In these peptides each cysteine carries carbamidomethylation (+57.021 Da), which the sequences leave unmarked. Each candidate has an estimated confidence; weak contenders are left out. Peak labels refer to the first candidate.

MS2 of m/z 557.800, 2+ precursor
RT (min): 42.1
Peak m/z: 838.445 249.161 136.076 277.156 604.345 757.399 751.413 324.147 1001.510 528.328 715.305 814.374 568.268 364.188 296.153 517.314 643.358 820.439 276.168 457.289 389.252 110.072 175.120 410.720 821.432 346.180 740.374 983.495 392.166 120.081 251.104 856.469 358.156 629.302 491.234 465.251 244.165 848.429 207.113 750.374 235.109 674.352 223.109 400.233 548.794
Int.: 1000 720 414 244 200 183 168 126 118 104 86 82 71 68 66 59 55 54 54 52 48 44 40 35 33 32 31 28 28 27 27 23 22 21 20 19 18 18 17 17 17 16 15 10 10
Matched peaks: 120.081 (immonium F); 136.076 (immonium Y); 175.120 (y1); 207.113 (internal-SF-CO); 223.109 (internal-YS-CO); 235.109 (internal-SF); 249.161 (a2); 251.104 (internal-YS); 276.168 (y2); 277.156 (b2); 346.180 (b3-H2O); 364.188 (b3); 389.252 (y3); 410.720 (y7-H2O++); 517.314 (y4); 548.794 (precursor-H2O++); 604.345 (y5); 751.413 (y6); 820.439 (y7-H2O); 838.445 (y7); 983.495 (y8-H2O); 1001.510 (y8)
Possible peptides:
#1 IYSFSQITR: 99%
Mods: none | Calculated monoisotopic mass: 1113.5819 Da | From protein: Dual specificity protein phosphatase 21 (DUSP21, Q9H596) | Position in protein: 19-27 | Species: Homo sapiens | Neutral mass: 1113.585 Da

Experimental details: Species: Homo sapiens. Fragmentation used: HCD.